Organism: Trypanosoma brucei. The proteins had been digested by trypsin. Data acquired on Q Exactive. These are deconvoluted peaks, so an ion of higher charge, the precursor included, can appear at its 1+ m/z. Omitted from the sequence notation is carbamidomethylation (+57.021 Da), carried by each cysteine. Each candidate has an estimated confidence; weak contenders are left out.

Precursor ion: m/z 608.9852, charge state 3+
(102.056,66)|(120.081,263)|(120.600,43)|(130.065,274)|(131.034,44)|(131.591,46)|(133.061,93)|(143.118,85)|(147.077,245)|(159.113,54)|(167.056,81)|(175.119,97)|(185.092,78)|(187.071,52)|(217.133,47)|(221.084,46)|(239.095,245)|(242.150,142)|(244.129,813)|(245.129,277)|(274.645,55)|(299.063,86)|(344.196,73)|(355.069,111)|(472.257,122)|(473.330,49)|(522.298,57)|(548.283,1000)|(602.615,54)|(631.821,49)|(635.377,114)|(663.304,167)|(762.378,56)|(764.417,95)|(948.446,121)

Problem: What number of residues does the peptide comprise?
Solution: Number of residues: 16.

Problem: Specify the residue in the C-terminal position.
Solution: Arginine [R].

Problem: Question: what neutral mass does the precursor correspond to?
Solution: The neutral mass is 1823.934 Da, from (m/z − 1.00728) × 3.

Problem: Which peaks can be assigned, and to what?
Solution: E immonium 102.056, F immonium 120.081, y1 175.119, a2 185.092, y4^2 274.645, y4 548.283, b6 635.377, y5 663.304, y6 762.378, b7 764.417, y8 948.446

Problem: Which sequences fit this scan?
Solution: DPPIVLELGEVDPFER, 99%

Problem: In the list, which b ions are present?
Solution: b6 and b7.

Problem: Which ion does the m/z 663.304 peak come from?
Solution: m/z 663.304 is due to y5, that is, the last 5 residues (DPFER), charge 1+.

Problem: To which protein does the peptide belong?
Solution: RNA-binding protein, putative (Tb04.29M18.550, Q583K0), residues 98 to 113.

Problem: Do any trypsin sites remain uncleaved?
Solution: No site was missed.